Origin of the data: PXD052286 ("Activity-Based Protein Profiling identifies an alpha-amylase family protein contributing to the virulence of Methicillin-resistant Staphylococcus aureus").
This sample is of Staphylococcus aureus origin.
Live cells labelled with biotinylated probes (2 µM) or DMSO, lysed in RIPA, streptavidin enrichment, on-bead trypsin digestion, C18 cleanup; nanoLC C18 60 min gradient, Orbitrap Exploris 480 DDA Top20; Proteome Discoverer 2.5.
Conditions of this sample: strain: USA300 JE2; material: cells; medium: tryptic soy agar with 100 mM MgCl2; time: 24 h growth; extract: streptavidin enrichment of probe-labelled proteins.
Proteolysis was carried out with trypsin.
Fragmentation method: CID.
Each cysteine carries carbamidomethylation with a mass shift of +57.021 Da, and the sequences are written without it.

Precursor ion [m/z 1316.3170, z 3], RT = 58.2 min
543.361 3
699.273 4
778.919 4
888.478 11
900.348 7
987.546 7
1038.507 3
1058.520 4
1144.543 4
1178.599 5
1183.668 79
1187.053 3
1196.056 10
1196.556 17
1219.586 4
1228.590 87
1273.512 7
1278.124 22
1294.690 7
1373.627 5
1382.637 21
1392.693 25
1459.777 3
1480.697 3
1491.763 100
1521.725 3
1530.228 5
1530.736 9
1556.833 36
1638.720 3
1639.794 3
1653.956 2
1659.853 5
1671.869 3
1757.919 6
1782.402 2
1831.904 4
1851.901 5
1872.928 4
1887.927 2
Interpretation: GNDVLGILCHVDVVPAGDGWDSNPFEPVVTEDAIIAR (90%)
Modifications: only the fixed ones; Bond coverage: 14 of 36; Source protein: Putative dipeptidase SAV1751 (SAV1751, Q7A2R1); Protein positions: 75-111; Taxon: Staphylococcus aureus; Residues whose order the peaks leave open: G1-I7, L8-V11, D12-V13, P15-A16, G17-D18, G19-W20, S22-N23, F25-E26, P27-V28, T30-D32, A33-R37
Fragment annotation: 543.361 y(5); 888.478 y(8); 987.546 y(9); 1183.668 y(11); 1459.777 y(13); 1556.833 y(14); 778.919 y(14)²⁺; 1757.919 y(16); 1872.928 y(17); 1058.520 y(19)²⁺; 1144.543 y(21)²⁺; 1228.590 y(23)²⁺; 1278.124 y(24)²⁺; 1639.794 y(30)²⁺; 1178.599 b(11); 1392.693 b(13); 1491.763 b(14); 1659.853 b(16); 1831.904 b(18); 1196.056 b(23)²⁺; 1382.637 b(26)²⁺; 1480.697 b(28)²⁺; 1530.228 b(29)²⁺; 1294.690 y(12)-H2O; 1219.586 y(23)-H2O²⁺; 1187.053 b(23)-H2O²⁺; 1373.627 b(26)-H2O²⁺; 1521.725 b(29)-NH3²⁺; 1196.556 b(23)²⁺ isotope; 1530.736 b(29)²⁺ isotope